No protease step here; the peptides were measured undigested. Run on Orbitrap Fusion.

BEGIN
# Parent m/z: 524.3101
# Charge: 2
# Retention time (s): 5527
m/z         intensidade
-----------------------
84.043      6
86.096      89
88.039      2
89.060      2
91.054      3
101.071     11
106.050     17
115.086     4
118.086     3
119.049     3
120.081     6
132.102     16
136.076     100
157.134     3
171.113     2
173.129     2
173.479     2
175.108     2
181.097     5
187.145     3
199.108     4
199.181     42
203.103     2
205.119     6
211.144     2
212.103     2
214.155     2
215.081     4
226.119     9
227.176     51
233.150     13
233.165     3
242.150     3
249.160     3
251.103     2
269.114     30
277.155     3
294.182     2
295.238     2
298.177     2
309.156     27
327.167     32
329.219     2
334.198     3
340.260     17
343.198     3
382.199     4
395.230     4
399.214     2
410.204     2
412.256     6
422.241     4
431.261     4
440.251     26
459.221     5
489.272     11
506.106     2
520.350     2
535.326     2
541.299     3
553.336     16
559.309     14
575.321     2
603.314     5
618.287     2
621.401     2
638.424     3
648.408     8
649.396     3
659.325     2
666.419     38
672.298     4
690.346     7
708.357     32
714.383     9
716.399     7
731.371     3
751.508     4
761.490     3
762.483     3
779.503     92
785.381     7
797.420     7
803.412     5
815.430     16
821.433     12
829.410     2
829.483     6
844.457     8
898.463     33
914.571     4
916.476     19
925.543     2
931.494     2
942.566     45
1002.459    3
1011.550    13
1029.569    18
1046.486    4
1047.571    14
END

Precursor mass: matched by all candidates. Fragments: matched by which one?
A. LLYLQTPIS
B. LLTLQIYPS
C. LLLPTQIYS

C = LLLPTQIYS.

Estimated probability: 99%
Identified fragments: 106.050: y(1), 269.114: y(2), 382.199: y(3), 708.357: y(6), 227.176: b(2), 340.260: b(3), 666.419: b(6), 779.503: b(7), 942.566: b(8), 88.039: y(1)-H2O, 251.103: y(2)-H2O, 690.346: y(6)-H2O, 520.350: b(5)-H2O, 648.408: b(6)-H2O, 649.396: b(6)-NH3, 761.490: b(7)-H2O, 762.483: b(7)-NH3, 925.543: b(8)-NH3, 199.181: a(2), 638.424: a(6), 751.508: a(7), 914.571: a(8), 171.113: internal PT-CO, 181.097: internal PT-H2O, 199.108: internal PT, 211.144: internal LP, 214.155: internal QI-CO, 242.150: internal QI, 249.160: internal IY-CO, 277.155: internal IY, 309.156: internal PTQ-H2O, 327.167: internal PTQ, 343.198: internal TQI, 440.251: internal LPTQ, 603.314: internal PTQIY, 84.043: immonium Q-NH3, 86.096: immonium L/I, 101.071: immonium Q, 136.076: immonium Y
Likely interfering peptide: ILFDPQTTI, 2+, precursor 524.29. Ions: 132.102: y(1), 233.150: y(2), 334.198: y(3), 489.272: b(4), 559.309: y(5), 714.383: b(6), 815.430: b(7), 916.476: b(8)